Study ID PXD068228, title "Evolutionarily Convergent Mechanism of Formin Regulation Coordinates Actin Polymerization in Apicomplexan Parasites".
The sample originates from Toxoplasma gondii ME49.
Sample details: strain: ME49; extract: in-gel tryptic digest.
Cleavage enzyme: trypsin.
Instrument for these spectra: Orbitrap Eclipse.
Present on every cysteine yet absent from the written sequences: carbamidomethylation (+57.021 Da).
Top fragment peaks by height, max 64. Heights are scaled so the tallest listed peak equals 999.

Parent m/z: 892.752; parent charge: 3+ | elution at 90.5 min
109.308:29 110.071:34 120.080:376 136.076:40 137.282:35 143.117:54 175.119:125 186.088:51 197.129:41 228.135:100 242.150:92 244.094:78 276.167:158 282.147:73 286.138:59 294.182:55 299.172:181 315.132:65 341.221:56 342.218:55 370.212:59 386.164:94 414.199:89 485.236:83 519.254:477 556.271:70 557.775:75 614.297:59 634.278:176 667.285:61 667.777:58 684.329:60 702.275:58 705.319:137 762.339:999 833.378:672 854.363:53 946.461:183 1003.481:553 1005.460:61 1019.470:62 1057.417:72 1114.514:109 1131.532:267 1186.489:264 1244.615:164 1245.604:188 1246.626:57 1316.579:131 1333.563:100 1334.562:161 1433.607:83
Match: VADGAAAGAEDEEFVLQGLAGADGGETR
Match confidence: high, 99%
Modifications: none
Monoisotopic mass: 2675.2311 Da
From protein: G-patch domain-containing protein (TGME49_233080, A0A125YSI1)
Position in protein: 393-420
Protein's organism: Toxoplasma gondii
Residues whose order the peaks leave open: V1-D3, G4-A5, G8-A9, E10-E13, G24-E26
Explained peaks: 175.119 (y1), 276.167 (y2), 519.254 (y5), 634.278 (y6), 705.319 (y7), 762.339 (y8), 833.378 (y9), 946.461 (y10), 1003.481 (y11), 1131.532 (y12), 1244.615 (y13), 286.138 (b3), 414.199 (b5), 485.236 (b6), 556.271 (b7), 684.329 (b9), 1186.489 (b13), 1333.563 (b14), 1114.514 (y12-NH3), 614.297 (y13-NH3++), 143.117 (a2), 186.088 (internal QG), 242.150 (internal LQ), 244.094 (internal ADG), 299.172 (internal LQG), 315.132 (internal ADGA), 341.221 (internal VLQ), 120.080 (imm F), 1334.562 (b14 isotope)